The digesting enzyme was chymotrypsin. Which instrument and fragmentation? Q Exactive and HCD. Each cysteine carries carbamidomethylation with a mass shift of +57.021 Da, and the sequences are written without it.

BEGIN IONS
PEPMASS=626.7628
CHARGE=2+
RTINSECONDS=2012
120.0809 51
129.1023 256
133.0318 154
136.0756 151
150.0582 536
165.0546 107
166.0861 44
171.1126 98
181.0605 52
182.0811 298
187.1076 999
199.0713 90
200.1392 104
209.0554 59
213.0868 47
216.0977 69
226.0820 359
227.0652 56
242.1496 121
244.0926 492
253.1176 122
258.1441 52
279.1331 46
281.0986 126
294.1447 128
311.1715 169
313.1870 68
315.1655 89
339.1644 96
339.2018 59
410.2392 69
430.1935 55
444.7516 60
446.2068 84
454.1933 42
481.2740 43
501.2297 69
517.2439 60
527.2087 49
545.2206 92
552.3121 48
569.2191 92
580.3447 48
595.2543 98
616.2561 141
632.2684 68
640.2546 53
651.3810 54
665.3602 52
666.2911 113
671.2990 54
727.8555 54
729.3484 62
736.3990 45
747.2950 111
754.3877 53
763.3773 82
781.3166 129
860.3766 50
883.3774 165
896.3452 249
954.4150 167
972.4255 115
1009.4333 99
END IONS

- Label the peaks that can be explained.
  y1	150.06
a2	216.10
b2-H2O	226.08
b2-NH3	227.07
b2	244.09
y2	281.10
internal-DAK	315.17
b3-H2O	339.16
internal-DDAK	430.19
internal-KDAM	446.21
b4-H2O	454.19
b5-H2O	569.22
y5	595.25
b6-H2O	640.25
y6	666.29
y7	781.32
b8-H2O	883.38
y8	896.35
b9-H2O	954.42
b9	972.43
y9	1009.43

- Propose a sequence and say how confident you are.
  ENIDDAKDAMM
Assignment confidence: near certain, 99%